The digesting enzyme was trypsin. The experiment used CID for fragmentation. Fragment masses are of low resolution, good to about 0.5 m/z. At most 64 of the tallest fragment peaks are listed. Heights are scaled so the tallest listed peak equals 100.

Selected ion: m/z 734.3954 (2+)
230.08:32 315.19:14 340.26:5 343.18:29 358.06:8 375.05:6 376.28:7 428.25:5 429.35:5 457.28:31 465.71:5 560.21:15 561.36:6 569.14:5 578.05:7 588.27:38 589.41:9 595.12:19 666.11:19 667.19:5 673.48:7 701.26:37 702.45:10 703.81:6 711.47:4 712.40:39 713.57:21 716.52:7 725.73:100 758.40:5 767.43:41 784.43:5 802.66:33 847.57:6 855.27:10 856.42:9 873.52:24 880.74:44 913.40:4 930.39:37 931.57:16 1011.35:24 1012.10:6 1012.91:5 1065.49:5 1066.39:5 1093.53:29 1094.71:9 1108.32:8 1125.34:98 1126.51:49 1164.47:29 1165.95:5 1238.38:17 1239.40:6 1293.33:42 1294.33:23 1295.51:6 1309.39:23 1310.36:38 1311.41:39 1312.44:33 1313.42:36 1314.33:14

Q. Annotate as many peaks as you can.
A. 375.05 -> y3 +AER, 595.12 -> y5 +GY, 666.11 -> y6 +A, 767.43 -> y7 +T, 1011.35 -> y9 +ML, 1125.34 -> y10 +N, 343.18 -> b1 +[TMT6plex]-I, 457.28 -> b2 +N, 588.27 -> b3 +M, 701.26 -> b4 +L, 873.52 -> b6 +TA, 930.39 -> b7 +G, 1093.53 -> b8 +Y, 1164.47 -> b9 +A, 358.06 -> y3-NH3, 578.05 -> y5-NH3, 1108.32 -> y10-NH3, 784.43 -> b5-H2O, 855.27 -> b6-H2O, 913.40 -> b7-NH3, 315.19 -> a1, 560.21 -> a3, 673.48 -> a4, 1065.49 -> a8, 725.73 -> precursor-H2O 2+, 589.41 -> b3 isotope, 667.19 -> y6 isotope, 702.45 -> b4 isotope, 931.57 -> b7 isotope, 1094.71 -> b8 isotope, 1126.51 -> y10 isotope

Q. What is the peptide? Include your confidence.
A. [TMT6plex]-INMLTAGYAER
ID confidence: high, 99%

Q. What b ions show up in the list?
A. b1, b2, b3, b4, b6, b7, b8 and b9.

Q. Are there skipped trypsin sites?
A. It has none.

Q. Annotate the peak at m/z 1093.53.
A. The ion observed at m/z 1093.53 is b8. It represents the first 8 residues (INMLTAGY), charge 1+.